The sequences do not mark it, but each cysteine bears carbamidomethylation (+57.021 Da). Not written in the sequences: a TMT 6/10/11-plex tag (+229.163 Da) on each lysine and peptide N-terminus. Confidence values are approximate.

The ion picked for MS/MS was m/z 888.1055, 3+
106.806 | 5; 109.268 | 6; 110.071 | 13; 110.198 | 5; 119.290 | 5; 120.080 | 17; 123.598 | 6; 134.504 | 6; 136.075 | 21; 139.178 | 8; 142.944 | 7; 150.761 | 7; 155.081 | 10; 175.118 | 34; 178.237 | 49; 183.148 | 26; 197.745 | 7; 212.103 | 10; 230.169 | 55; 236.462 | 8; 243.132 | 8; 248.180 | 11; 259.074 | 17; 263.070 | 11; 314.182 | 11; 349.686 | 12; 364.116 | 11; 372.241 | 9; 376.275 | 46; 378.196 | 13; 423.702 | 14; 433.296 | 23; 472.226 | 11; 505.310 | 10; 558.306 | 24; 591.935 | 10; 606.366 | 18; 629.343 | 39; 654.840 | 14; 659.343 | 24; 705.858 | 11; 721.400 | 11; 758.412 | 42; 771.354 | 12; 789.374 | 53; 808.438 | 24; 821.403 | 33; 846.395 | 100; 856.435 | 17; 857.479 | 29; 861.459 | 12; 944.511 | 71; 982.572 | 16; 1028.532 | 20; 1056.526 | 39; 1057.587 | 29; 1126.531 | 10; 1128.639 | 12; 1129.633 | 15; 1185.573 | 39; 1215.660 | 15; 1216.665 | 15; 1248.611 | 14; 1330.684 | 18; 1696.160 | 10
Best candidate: AQEACGPLEM[Oxidation]DSALSVVQNLER (confidence 99%)
Elemental formula: C107[13C]4H185N30[15N]O40S2
Calculated monoisotopic mass: 2661.2941 Da
Precursor error: +0.2 ppm
Bonds covered: 15 of 21
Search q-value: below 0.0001
Protein match: Talin 1 (TLN1, A0ABI7X3Y4)
Residues: 1058-1079
Organism: Felis catus
Observed mass: 2661.295 Da
Order taken from the database: A1-E3, P7-L8, Q18-E21
Fragment annotation:
ion	m/z
internal-GP	155.08
y1	175.12
cleaved tag	230.17
internal-LE	243.13
internal-M[Oxidation]D	263.07
b3	558.31
b4	629.34
y5	659.34
y6	758.41
b5-H2O	771.35
b5	789.37
b6	846.40
y7	857.48
y8	944.51
a8	1028.53
b8	1056.53
y9	1057.59
y10	1128.64
y10 M+1	1129.63
b9	1185.57
y11	1215.66
y11 M+1	1216.67
y12	1330.68

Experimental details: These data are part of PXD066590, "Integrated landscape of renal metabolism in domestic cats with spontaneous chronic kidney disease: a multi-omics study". Species of origin: Felis catus. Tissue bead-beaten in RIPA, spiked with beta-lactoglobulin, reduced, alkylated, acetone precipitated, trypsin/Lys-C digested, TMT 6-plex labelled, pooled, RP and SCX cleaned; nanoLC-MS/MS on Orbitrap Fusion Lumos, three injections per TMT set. Experimental condition: material: kidney cortex. Protease used: trypsin. The instrument in this experiment was Orbitrap Fusion Lumos.